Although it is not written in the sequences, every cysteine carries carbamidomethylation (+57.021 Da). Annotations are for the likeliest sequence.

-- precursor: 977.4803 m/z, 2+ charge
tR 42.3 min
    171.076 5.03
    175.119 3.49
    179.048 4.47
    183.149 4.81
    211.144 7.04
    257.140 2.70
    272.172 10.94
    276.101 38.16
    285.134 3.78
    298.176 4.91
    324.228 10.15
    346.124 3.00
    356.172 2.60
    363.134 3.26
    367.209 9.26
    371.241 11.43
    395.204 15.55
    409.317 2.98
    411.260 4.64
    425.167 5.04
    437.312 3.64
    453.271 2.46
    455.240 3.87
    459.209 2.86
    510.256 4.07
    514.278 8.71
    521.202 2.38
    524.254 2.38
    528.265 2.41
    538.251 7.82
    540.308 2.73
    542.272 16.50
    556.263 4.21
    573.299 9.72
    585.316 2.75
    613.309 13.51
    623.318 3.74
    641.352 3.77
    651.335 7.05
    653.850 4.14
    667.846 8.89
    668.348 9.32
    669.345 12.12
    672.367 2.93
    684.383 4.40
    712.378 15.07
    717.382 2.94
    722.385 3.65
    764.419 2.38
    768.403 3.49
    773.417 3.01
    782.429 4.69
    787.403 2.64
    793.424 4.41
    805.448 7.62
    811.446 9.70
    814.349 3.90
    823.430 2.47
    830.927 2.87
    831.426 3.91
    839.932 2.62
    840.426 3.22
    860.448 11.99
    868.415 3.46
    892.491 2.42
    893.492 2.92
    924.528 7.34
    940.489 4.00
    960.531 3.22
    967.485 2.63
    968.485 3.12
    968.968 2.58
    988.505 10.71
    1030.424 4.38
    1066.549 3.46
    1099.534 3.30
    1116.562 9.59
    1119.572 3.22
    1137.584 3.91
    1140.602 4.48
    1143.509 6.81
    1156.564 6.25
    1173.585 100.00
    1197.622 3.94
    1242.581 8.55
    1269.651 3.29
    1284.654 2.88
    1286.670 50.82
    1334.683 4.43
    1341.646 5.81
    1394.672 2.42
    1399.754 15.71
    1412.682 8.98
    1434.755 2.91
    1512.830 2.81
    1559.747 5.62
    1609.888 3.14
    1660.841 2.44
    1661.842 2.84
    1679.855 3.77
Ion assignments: y2 (276.101) | b5 (542.272) | b4 (395.204) | b7 (712.378) | b6 (613.309) | b8 (811.446) | b13^2 isotope (668.348) | a4 (367.209) | y14 (1412.682) | b13^2 (667.846) | a5 (514.278) | y12 (1242.581) | b9 (924.528) | y11 (1143.509) | y13 (1341.646) | y15 (1559.747) | b11 (1140.602) | y1 (179.048) | b13 (1334.683) | a7 (684.383) | y10 (1030.424) | b12 (1197.622) | b17-18^2 isotope (831.426) | y8 (814.349) | int(VHFA) (455.240) | y3 (363.134) | b17^2 isotope (840.426) | b14^2 (717.382) | b17-18^2 (830.927) | b17-18 isotope (1661.842) | a6 (585.316) | b16-18^2 (787.403) | b17^2 (839.932) | int(HFA) (356.172) | p-17^2 (968.968) | b17-18 (1660.841) | y14-18 (1394.672) | y5 (521.202)
ID: GTVHFAVVITDGHVTGSPC, probability 0.99
PTMs: only the fixed ones; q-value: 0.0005; From protein: Collagen alpha-2(VI) chain (COL6A2, P12110); Position in protein: 152-170; Measured neutral mass: 1952.946 Da; Termini: one end was not made by the enzyme; Order taken from the database: G1-H4, T10-D11, T15-G16

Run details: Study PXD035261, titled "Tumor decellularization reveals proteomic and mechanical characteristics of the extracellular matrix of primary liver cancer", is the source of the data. Sample: Homo sapiens. Peptides were generated by digestion with trypsin. Instrument: Orbitrap Fusion Lumos; fragmentation: HCD.